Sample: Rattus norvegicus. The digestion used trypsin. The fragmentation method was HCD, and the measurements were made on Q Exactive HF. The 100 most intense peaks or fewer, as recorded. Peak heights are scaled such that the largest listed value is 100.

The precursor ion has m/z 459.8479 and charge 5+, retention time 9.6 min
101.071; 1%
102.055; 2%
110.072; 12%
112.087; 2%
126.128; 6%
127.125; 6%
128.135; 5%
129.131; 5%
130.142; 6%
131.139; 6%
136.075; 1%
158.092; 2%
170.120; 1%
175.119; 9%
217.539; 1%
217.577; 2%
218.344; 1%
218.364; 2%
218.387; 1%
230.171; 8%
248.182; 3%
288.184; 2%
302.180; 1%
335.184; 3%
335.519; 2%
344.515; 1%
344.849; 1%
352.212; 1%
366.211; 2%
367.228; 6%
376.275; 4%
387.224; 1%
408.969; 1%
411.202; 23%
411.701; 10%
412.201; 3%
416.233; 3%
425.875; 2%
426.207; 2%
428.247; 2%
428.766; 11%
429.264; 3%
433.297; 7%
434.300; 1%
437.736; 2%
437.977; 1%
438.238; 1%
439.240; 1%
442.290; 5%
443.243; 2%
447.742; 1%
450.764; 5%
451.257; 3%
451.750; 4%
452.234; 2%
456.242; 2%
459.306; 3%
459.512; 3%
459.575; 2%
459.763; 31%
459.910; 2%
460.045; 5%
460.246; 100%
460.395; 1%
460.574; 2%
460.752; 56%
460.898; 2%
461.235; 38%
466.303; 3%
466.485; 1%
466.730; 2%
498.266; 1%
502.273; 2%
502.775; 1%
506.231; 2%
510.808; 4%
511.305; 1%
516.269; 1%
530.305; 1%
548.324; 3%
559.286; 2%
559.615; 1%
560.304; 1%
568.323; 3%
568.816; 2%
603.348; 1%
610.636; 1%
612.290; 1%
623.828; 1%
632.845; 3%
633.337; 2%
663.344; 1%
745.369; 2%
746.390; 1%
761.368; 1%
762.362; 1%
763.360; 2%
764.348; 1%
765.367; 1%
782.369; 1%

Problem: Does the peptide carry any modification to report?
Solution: Yes. Modification entry: a TMT 6/10/11-plex tag on the N-terminus, a TMT 6/10/11-plex tag on K9, deamidation on N11 and a TMT 6/10/11-plex tag on K13.

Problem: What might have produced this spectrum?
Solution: (+229.16)-HVHQYHEDK(+229.16)DN(+0.98)GK(+229.16) (confident, 99%)

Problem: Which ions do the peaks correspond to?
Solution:
ion	m/z
y(1)	376.275
y(2)	433.297
y(3)	548.324
y(4)	663.344
y(5)^2+	510.808
y(6)^2+	568.323
y(7)^2+	632.845
y(11)^3+	610.636
b(1)	367.228
b(2)	466.303
b(3)	603.348
b(3)^2+	302.180
b(4)^2+	366.211
b(5)^2+	447.742
b(6)^2+	516.269
b(6)^3+	344.515
b(8)^3+	425.875
y(7)-18^2+	623.828
precursor-18^5+	456.242
Imm-Q	101.071
Imm-E	102.055
Imm-H	110.072
Imm-Y	136.075
cleaved tag	230.171
reporter	126.128
reporter	127.125
reporter	128.135
reporter	129.131
reporter	130.142
reporter	131.139
b(8)^3+ 13C	426.207
y(2) 13C	434.300
y(5)^2+ 13C	511.305